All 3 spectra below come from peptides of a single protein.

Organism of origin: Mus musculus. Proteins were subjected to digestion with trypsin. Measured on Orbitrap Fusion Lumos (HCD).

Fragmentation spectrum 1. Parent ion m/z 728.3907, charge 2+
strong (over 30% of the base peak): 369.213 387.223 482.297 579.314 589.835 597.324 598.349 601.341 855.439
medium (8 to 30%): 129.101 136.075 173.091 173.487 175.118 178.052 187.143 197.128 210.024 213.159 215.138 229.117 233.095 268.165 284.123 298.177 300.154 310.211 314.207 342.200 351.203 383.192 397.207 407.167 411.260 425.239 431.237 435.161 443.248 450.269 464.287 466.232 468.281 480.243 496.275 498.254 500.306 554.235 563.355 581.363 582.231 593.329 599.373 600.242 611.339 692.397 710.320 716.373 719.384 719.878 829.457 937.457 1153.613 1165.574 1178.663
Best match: MEPLRLDGLQQR (prob. 0.99)
Annotation: 598.349: y10(2+) | 601.341: y5 | 855.439: b7 | 589.835: y10-17(2+) | 719.878: precursor-17(2+) | 175.118: y1 | 716.373: y6 | 719.384: precursor-18(2+) | 1178.663: y10-17 | 829.457: y7 | 233.095: a2 | 431.237: y3 | 1153.613: b10

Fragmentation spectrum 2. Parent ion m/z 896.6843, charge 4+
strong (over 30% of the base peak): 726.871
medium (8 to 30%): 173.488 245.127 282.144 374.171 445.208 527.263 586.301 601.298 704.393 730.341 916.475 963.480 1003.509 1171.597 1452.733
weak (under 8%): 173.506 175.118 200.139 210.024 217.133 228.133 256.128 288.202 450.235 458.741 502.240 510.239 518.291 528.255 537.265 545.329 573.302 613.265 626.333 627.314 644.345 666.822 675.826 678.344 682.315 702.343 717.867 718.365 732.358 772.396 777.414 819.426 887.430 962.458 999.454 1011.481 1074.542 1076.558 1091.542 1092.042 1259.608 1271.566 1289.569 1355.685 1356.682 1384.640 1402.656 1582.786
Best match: QVMSVVQDEESGLPFEAGVEPPSPASPDSVTELR (prob. 0.99)
Annotation: 726.871: y14(2+) | 916.475: y8 | 1171.597: y11 | 374.171: PFE internal | 1452.733: y14 | 586.301: y11(2+) | 1003.509: y9 | 704.393: y6 | 601.298: PFEAGV internal | 282.144: PPS internal | 445.208: PFEA internal | 527.263: b5-18 | 245.127: PF internal | 1074.542: y10 | 458.741: y8(2+) | 718.365: y14-17(2+) | 644.345: b6 | 1092.042: y21(2+)+i | 228.133: b2 | 217.133: PF-28 internal | 1289.569: b12 | 717.867: y14-18(2+) | 772.396: b7 | 256.128: SPA internal | 678.344: y13(2+) | 1402.656: b13 | 518.291: y4 | 537.265: PPSPAS internal | 1356.682: y13+i | 819.426: y7 | 887.430: b8 | 1355.685: y13 | 1271.566: b12-18 | 999.454: b9-17 | 1091.542: y21(2+) | 626.333: b6-18 | 450.235: y8-17(2+) | 288.202: y2 | 627.314: b6-17 | 175.118: y1 | 200.139: a2 | 528.255: b5-17 | 1384.640: b13-18

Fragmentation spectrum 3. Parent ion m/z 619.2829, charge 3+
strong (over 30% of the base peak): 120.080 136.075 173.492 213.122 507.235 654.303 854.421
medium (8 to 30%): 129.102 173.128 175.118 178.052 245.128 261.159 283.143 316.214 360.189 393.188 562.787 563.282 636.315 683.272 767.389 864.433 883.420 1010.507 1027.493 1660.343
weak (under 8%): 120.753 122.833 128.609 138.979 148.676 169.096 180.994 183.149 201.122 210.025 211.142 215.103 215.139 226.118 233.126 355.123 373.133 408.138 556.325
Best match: FYEDQYGVSLFNSMR (prob. 0.99)
Annotation: 654.303: y5 | 854.421: y7 | 136.075: Y immonium | 507.235: y4 | 120.080: F immonium | 173.128: SL-28 internal | 283.143: a2 | 767.389: y6 | 1010.507: y9 | 175.118: y1 | 393.188: y3 | 683.272: b5 | 261.159: LF internal | 201.122: SL internal | 373.133: EDQ internal | 408.138: YED internal | 355.123: EDQ-18 internal

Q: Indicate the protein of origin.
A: Protein Niban 2 (Niban2, Q8R1F1).

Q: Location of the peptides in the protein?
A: FYEDQYGVSLFNSMR (31-45), MEPLRLDGLQQR (409-420), QVMSVVQDEESGLPFEAGVEPPSPASPDSVTELR (625-658).

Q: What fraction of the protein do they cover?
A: Sequence coverage is 8% (61 of 749 residues).